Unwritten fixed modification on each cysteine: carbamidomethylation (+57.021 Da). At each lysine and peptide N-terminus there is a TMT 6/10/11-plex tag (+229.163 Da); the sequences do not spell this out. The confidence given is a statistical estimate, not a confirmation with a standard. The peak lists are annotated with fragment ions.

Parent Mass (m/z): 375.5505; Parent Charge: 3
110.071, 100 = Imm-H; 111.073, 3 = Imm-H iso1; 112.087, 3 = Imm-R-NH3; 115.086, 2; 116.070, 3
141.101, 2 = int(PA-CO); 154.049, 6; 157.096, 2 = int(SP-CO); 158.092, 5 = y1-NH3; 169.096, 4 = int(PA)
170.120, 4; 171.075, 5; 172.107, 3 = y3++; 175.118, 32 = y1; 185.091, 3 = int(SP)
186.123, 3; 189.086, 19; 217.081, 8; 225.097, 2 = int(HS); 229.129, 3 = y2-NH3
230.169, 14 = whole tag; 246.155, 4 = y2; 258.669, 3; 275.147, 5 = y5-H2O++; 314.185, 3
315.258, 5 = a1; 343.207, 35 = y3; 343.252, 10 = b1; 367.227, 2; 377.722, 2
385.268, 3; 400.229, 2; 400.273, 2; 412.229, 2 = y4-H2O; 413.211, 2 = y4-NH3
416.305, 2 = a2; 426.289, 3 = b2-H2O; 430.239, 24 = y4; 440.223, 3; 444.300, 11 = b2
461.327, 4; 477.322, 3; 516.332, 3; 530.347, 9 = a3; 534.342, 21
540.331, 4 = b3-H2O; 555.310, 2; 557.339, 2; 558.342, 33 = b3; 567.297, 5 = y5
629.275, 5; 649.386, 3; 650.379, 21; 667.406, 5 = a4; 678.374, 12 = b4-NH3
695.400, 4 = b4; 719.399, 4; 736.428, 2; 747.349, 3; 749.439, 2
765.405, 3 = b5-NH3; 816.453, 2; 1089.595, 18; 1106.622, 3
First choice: LTNHSPAR [near certain]
Chemical formula: C45[13C]4H82N15[15N]O14
Theoretical neutral mass: 1123.6301 Da
Precursor error: -0.4 ppm
Share of listed intensity explained: 68%
Bond coverage: 7 of 7
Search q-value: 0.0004
Protein: Vesicle-trafficking protein SEC22b (NEMVEDRAFT_v1g165401, A7S1V0)
Position in protein: 44-51
Neutral mass: 1123.630 Da
Residues the ladder does not order: none

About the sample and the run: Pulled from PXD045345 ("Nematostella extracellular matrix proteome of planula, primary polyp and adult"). The sample analysed here came from Nematostella vectensis. Sample details: material: decellularized mesoglea (extracellular matrix). Peptides were produced with trypsin as the protease. Source instrument: Q Exactive.